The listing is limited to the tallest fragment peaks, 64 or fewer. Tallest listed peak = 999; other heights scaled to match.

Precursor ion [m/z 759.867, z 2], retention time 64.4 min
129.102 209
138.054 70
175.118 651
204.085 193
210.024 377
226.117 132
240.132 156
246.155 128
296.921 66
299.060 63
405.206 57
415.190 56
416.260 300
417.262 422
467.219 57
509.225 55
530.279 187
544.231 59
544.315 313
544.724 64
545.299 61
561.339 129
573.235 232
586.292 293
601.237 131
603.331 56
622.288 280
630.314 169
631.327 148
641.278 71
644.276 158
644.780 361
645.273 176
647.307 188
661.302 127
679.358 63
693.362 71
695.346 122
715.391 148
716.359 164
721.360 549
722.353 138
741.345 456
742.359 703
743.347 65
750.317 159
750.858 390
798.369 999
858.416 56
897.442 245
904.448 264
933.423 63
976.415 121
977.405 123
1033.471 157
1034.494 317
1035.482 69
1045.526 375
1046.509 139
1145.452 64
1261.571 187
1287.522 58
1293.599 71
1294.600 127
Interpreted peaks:
175.118,y1 +R
586.292,y5
798.369,y7 +PD
897.442,y8 +V
1034.494,y9 +H
1293.599,y12 +STA
647.307,y12++
226.117,b2 +PQ
622.288,b6
721.360,b7 +V
933.423,b9 +PD
467.219,b9++
693.362,a7
750.858,precursor-H2O++
First choice: PQSTAHVPDGEQPR - more likely than not
Precursor neutral mass: 1517.719 Da

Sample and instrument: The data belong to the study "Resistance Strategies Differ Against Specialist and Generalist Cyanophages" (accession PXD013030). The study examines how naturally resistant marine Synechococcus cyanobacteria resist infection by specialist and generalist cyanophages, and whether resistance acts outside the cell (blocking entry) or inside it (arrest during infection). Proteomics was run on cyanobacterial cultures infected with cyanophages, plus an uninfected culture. The peptides come from proteins digested with trypsin. Instrument: Q Exactive (fragmentation by HCD).